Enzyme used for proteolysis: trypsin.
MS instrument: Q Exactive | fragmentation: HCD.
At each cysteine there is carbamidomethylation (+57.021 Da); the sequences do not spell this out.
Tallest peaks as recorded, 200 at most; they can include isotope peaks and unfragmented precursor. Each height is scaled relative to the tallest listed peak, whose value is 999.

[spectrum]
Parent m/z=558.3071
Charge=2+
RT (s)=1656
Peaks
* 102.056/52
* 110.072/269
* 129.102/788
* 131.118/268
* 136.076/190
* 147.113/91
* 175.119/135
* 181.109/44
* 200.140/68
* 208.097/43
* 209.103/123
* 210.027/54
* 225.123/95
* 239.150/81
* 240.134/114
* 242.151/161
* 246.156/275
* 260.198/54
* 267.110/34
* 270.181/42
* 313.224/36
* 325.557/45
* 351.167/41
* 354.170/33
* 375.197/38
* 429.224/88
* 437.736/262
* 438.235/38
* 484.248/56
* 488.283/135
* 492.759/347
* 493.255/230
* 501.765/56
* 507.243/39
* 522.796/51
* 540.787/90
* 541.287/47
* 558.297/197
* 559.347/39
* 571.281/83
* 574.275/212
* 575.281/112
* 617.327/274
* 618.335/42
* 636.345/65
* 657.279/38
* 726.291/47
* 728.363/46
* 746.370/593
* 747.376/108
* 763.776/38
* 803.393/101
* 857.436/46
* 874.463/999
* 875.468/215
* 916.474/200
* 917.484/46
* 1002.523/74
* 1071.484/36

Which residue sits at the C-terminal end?
R, that is, arginine.

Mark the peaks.
175.119 → y1 +R
246.156 → y2 +A
375.197 → y3 +E
488.283 → y4 +L
617.327 → y5 +E
746.370 → y6 +E
874.463 → y7 +K
437.736 → y7(2+)
1002.523 → y8 +Q
501.765 → y8(2+)
242.151 → b2 +IQ
728.363 → y6-18
857.436 → y7-17
429.224 → y7-17(2+)
492.759 → y8-18(2+)
225.123 → b2-17
102.056 → imm E
438.235 → y7(2+) iso1
618.335 → y5 iso1
747.376 → y6 iso1
875.468 → y7 iso1

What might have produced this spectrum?
IQKEELEAR (confidence 99%)

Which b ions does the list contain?
b2.

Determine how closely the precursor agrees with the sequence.
The mass error is +1.3 ppm, as the calculated m/z is 558.3064.